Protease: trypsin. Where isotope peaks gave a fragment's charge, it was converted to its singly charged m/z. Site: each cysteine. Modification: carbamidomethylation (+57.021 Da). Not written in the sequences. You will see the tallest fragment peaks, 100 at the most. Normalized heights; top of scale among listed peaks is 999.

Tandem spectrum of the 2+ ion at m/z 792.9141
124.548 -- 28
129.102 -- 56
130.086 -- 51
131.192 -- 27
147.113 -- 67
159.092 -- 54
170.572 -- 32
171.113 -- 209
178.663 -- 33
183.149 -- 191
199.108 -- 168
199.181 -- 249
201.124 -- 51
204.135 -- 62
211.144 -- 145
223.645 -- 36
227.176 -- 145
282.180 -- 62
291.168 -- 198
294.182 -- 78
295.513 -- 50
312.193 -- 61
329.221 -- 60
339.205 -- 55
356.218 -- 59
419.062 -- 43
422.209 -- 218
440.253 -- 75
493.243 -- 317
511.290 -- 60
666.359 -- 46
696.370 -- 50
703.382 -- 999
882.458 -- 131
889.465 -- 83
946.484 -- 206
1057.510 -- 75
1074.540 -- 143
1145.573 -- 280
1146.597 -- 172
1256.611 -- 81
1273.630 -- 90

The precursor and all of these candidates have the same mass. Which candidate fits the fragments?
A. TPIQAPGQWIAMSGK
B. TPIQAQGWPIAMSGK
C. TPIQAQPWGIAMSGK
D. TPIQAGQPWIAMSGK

Candidate B. The number of matched b and y ions is 12 for A, 17 for B, 13 for C and 14 for D.

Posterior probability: 99%
Fragment matches: 703.382 [y7], 493.243 [y5], 1145.573 [y11], 422.209 [y4], 171.113 [a2], 946.484 [y9], 291.168 [y3], 183.149 [int PI-CO], 1146.597 [b11-NH3], 199.108 [b2], 211.144 [int PI], 1074.540 [y10], 882.458 [b8], 1273.630 [y12], 889.465 [y8], 1256.611 [y12-NH3], 294.182 [b3-H2O], 1057.510 [y10-NH3], 440.253 [b4], 147.113 [y1], 204.135 [y2], 282.180 [int PIA], 312.193 [b3], 511.290 [b5], 129.102 [y1-H2O], 339.205 [int PIQ], 159.092 [immonium W], 130.086 [y1-NH3], 696.370 [b7]